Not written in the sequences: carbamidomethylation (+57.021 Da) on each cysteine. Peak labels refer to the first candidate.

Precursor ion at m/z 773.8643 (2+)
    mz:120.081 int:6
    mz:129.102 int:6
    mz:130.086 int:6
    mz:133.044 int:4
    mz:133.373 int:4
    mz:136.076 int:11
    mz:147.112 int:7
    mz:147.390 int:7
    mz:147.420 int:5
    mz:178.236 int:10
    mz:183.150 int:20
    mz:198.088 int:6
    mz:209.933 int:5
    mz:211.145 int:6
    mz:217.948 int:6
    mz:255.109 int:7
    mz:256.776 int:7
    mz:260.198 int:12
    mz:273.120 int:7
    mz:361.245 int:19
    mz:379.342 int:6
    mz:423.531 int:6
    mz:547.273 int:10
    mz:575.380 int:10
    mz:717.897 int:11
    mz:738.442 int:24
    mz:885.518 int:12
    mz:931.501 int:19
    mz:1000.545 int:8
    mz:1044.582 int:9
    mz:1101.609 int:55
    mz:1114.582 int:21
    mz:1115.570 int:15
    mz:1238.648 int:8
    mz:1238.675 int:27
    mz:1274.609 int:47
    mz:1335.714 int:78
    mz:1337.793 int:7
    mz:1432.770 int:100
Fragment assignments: 147.112 y1 +K | 260.198 y2 +L | 361.245 y3 +T | 575.380 y5 +TL | 738.442 y6 +Y | 885.518 y7 +F | 1000.545 y8 +D | 1114.582 y9 +N | 1274.609 y10 +C | 273.120 b3 +GSQ | 129.102 y1-H2O | 130.086 y1-NH3 | 255.109 b3-H2O | 120.081 immonium F | 133.044 immonium C(cam) | 136.076 immonium Y
Proposed sequence: GSQCNDFYTLTLK [0.99]
Chemical formula: C67H103N17O23S
Monoisotopic mass: 1545.7133 Da
Explained intensity: 33%
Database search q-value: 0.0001
Measured neutral mass: 1545.714 Da

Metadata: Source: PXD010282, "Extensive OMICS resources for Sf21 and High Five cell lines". The study's record names Spodoptera frugiperda and Trichoplusia ni. Conditions of this sample: strain: High Five; material: cells; extract: tryptic peptides, high pH reversed-phase prefractionated; method: MaxQuant Andromeda peak list, HCD FTMS. The digesting enzyme was trypsin. Processing: isotope clusters collapsed and converted to charge 1; other peaks left as measured.